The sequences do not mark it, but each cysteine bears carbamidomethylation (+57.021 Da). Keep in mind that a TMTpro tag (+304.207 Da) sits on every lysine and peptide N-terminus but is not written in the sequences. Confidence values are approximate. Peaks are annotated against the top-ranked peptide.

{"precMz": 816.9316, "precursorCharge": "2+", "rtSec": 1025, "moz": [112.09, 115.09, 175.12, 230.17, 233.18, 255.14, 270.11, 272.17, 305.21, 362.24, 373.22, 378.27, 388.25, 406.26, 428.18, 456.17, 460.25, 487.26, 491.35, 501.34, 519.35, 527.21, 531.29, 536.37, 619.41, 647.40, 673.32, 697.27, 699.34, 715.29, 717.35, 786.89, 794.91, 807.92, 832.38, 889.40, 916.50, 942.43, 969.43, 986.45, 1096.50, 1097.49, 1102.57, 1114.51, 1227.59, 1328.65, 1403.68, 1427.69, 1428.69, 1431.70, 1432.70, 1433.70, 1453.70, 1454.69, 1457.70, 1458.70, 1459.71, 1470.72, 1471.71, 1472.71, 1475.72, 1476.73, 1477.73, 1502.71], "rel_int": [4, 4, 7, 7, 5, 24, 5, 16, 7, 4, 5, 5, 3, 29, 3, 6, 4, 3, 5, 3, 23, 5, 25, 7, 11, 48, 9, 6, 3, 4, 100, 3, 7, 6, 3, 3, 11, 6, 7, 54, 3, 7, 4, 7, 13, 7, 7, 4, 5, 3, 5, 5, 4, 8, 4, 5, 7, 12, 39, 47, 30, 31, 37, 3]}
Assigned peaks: 175.12 [y1 +R]; 272.17 [y2 +P]; 373.22 [y3 +T]; 460.25 [y4 +S]; 531.29 [y5 +A]; 717.35 [y7 +GE]; 832.38 [y8 +D]; 889.40 [y9 +G]; 986.45 [y10 +P]; 1114.51 [y11 +Q]; 1227.59 [y12 +L]; 406.26 [b1 +T]; 519.35 [b2 +L]; 647.40 [b3 +Q]; 916.50 [b6 +PGD]; 1102.57 [b8 +GE]; 255.14 [y2-NH3]; 699.34 [y7-H2O]; 969.43 [y10-NH3]; 1096.50 [y11-H2O]; 1097.49 [y11-NH3]; 501.34 [b2-H2O]; 378.27 [a1]; 491.35 [a2]; 619.41 [a3]; 807.92 [parent-H2O 2+]; 270.11 [internal PGD]; 456.17 [internal PGDGE]; 527.21 [internal PGDGEA]; 112.09 [imm R-NH3]; 305.21 [tag ion]
Best hit: TLQPGDGEASTPR (99%)
Mods: only the fixed ones
Chemical formula: C62[13C]7H114N18[15N]2O25
Precursor mass error: +2.9 ppm

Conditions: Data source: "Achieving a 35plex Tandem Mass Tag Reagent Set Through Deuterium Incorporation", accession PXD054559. The specimen is from Homo sapiens. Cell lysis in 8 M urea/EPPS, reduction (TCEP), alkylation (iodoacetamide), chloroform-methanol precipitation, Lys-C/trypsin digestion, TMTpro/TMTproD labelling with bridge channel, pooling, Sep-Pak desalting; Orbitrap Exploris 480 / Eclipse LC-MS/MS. The sample: material: cells. Protein cleavage by trypsin. Which fragmentation method? HCD.